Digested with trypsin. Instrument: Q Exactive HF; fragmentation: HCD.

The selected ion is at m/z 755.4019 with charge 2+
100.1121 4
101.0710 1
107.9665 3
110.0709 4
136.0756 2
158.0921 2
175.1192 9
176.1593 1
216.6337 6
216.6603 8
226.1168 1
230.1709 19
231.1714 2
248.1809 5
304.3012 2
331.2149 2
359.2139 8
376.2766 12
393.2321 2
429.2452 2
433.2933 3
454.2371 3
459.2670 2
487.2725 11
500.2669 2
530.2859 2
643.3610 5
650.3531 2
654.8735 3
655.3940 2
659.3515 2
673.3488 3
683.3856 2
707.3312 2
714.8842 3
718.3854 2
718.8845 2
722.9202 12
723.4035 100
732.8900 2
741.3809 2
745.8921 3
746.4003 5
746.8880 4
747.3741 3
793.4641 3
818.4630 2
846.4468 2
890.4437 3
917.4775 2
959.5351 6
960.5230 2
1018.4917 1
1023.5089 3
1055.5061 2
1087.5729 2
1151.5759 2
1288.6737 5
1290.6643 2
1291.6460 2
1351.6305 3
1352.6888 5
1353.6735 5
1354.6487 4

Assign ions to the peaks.
y1 (175.1192); y9 (1023.5089); y10 (1151.5759); b1 (359.2139); b2 (487.2725); b4 (683.3856); b5 (846.4468); b6 (917.4775); y1-NH3 (158.0921); y4-NH3 (429.2452); y10-CH4SO (1087.5729); a1 (331.2149); a2 (459.2670); a4 (655.3940); prec-H2O(2+) (746.4003); prec-NH3(2+) (746.8880); Q immonium (101.0710); Y immonium (136.0756)

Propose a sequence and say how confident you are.
[+229.1629]-EQPVYAM[+15.9949]TGLR 99%

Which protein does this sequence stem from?
Acylglycerol kinase, mitochondrial (Agk, D3Z9L0), residues 269 to 279.

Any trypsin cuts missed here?
Missed cleavages: none.

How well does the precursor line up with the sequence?
We calculate m/z 755.4003, so the error is +2.1 ppm.

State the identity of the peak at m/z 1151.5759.
The peak at m/z 1151.5759 belongs to y10, i.e. the last 10 residues (QPVYAMTGLR), charge 1+.